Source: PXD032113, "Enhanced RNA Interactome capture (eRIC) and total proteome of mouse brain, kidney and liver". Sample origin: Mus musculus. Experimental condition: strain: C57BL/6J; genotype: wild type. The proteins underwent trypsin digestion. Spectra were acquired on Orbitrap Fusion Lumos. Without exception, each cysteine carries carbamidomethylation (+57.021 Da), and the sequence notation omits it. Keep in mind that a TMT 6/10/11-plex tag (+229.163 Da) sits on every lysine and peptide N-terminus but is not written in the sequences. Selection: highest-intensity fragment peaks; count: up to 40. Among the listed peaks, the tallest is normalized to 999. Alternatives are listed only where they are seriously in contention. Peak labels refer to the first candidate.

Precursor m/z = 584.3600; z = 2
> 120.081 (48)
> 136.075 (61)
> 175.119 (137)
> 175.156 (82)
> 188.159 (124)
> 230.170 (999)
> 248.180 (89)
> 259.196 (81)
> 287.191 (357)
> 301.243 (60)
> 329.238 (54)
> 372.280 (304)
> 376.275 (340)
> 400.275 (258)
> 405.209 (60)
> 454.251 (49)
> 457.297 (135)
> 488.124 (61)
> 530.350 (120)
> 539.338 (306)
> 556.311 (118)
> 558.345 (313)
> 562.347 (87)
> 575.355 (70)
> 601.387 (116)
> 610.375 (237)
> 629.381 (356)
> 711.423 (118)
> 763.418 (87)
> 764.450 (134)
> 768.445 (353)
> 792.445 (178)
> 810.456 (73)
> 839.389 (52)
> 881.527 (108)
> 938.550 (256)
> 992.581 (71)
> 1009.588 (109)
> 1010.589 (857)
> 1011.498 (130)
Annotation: 376.275 y1, 539.338 y2, 610.375 y3, 711.423 y4, 768.445 y5, 881.527 y6, 287.191 b1, 400.275 b2, 457.297 b3, 558.345 b4, 629.381 b5, 792.445 b6, 259.196 a1, 372.280 a2, 530.350 a4, 601.387 a5, 764.450 a6, 575.355 precursor-H2O++, 136.075 imm(Y), 230.170 tag ion
What it could be:
- GIGTAYK (99%)
Modifications: only the fixed ones | Share of listed intensity explained: 66% | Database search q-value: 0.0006 | Species: Mus musculus | Neutral mass: 1166.705 Da | Order not fixed by the main ion series: none